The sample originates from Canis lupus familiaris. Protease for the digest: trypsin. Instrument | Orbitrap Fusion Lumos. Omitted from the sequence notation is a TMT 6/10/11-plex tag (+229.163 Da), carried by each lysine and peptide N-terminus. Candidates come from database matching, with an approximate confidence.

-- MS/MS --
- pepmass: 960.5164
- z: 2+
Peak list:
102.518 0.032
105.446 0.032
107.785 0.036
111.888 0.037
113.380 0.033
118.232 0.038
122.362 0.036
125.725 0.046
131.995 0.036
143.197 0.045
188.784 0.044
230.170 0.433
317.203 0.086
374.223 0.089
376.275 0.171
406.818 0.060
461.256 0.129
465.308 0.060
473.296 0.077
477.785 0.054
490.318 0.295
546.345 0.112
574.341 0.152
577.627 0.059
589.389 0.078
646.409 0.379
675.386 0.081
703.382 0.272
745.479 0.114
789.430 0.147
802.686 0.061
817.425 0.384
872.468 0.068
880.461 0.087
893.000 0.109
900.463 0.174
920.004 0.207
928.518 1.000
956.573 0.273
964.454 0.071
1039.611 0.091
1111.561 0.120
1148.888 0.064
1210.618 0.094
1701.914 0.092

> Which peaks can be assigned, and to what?
ion	m/z
tag ion	230.170
b1	317.203
b2	374.223
y1	376.275
b3	461.256
y2-NH3	473.296
y2	490.318
a4	546.345
b4	574.341
y3	589.389
y4	646.409
a5	675.386
b5	703.382
y5	745.479
a6	789.430
b6	817.425
b7-CH4SO	900.463
prec-CH4SO(2+)	928.518
y7	956.573
b7	964.454
y8-CH4SO	1039.611
b9-CH4SO	1111.561

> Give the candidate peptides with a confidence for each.
  SGSLENM(ox)PNVGVNK (near certain, 99%)

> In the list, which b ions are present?
b1, b2, b3, b4, b5, b6 and b7.